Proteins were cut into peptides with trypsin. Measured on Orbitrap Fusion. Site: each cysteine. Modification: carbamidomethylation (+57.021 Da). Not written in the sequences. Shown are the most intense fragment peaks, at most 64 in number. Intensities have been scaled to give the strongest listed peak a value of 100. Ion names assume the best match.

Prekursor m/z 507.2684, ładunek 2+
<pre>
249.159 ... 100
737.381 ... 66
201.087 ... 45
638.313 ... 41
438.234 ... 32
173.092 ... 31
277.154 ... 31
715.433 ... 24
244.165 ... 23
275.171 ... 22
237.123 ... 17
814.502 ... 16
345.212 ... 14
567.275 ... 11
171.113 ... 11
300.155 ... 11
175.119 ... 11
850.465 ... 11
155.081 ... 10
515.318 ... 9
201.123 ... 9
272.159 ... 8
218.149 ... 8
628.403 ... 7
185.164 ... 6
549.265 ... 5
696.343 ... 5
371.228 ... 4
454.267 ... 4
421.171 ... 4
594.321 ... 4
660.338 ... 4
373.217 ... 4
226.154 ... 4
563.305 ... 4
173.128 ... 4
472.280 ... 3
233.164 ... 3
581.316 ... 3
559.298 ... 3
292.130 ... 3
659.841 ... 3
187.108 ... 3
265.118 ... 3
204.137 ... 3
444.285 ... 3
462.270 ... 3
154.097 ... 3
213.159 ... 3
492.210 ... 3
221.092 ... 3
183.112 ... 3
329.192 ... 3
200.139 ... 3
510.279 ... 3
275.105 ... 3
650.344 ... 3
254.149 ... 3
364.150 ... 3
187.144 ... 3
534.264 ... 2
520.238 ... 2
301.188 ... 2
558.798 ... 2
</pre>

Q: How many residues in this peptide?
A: 9 residues in total.

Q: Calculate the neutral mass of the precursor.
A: The calculation (m/z − 1.00728) × 2 returns 1012.522 Da.

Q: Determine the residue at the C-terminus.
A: Residue: lysine (K).

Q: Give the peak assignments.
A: y(2)+ = 218.149; y(3)+ = 275.171; y(4)+ = 438.234; y(5)+ = 567.275; y(6)+ = 638.313; y(7)+ = 737.381; y(8)+ = 850.465; b(2)+ = 277.154; y(2)-H2O+ = 200.139; y(2)-NH3+ = 201.123; y(5)-H2O+ = 549.265; a(2)+ = 249.159; int VA = 171.113; int AE-CO = 173.092; int LV-CO = 185.164; int AE = 201.087; int LV = 213.159; int YG = 221.092; int YGA = 292.130; int VAE = 300.155; int AEY = 364.150; int AEYG = 421.171

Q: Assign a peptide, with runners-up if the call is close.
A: YLVAEYGAK [99%]
Probably mixed in: TYIETRPDDGALDAHTPR [z=4] - y(1)+ = 175.119; b(2)+ = 265.118; y(3)+ = 373.217; y(4)+ = 510.279; y(5)+ = 581.316; y(6)+ = 696.343